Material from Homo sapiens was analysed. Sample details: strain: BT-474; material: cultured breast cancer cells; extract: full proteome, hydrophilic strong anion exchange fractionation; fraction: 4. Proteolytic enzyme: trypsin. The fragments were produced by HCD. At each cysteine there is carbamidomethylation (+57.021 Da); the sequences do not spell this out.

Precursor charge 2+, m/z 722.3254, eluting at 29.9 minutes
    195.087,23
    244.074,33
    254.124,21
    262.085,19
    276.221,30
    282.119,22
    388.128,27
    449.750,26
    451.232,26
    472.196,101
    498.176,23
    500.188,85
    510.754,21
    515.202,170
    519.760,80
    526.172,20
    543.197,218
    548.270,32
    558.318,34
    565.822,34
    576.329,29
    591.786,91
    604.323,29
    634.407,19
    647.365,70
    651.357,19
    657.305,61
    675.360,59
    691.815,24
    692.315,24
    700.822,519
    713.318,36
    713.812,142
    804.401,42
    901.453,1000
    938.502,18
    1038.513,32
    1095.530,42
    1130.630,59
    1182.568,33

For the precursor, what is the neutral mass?
1442.636 Da; that is (m/z − 1.00728) times 2.

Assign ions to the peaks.
195.087 [int. GH], 244.074 [b2-H2O], 262.085 [b2], 282.119 [int. SGH], 388.128 [b4-H2O], 451.232 [y8++], 510.754 [y9-H2O++], 515.202 [a5], 519.760 [y9++], 543.197 [b5], 548.270 [y10++], 591.786 [y11++], 604.323 [y5], 657.305 [y12++], 675.360 [y6], 713.318 [precursor-H2O++], 713.812 [precursor-NH3++], 804.401 [y7], 901.453 [y8], 1038.513 [y9], 1095.530 [y10], 1182.568 [y11]

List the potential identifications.
[Carbamyl]-SMSGHPEAAQMVR
Reliability: firm, 99%

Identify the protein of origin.
Cytoskeleton-associated protein 5 (CKAP5, Q14008), residues 1469 to 1481.

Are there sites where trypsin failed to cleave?
Missed sites: 0.

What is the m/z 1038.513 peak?
That's y9 at m/z 1038.513, in other words the last 9 residues (HPEAAQMVR), charge 1+.